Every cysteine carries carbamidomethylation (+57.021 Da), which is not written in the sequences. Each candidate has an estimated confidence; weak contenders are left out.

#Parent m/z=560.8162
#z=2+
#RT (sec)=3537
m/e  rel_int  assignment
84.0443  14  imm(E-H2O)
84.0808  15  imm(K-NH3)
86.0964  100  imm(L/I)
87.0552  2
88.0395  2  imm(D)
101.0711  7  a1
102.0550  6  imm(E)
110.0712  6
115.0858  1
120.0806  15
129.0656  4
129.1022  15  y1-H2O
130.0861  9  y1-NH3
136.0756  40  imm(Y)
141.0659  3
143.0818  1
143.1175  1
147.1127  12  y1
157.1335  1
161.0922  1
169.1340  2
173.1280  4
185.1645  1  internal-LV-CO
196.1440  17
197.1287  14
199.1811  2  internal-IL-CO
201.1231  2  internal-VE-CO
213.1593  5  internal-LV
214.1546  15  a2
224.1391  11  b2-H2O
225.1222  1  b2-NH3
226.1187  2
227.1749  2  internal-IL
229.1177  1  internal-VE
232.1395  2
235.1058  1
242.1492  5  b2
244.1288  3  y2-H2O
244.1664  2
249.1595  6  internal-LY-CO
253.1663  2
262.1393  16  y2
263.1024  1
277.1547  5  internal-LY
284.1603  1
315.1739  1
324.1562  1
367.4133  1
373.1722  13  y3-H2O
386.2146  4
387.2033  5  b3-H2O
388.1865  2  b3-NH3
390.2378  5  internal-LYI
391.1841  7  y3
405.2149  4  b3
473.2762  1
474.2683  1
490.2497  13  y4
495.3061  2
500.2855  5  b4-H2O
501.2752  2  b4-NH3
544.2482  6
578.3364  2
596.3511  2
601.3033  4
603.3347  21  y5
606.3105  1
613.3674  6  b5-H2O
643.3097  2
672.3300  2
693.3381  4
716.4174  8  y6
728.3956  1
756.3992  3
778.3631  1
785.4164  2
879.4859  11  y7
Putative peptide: QLYILVEDK
Confidence: 99%
PTMs: none; Chemical formula: C52H85N11O16; Precursor mass error: +0.2 ppm; Intensity explained: 76%; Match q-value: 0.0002; From protein: Putative biopolymer transport protein ExbD-like 2 (HP_1446, P64101); Protein's organism: Helicobacter pylori

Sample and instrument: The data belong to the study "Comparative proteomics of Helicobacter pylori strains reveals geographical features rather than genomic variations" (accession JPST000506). Experimental condition: organism: Helicobacter pylori. The enzyme used for digestion was trypsin.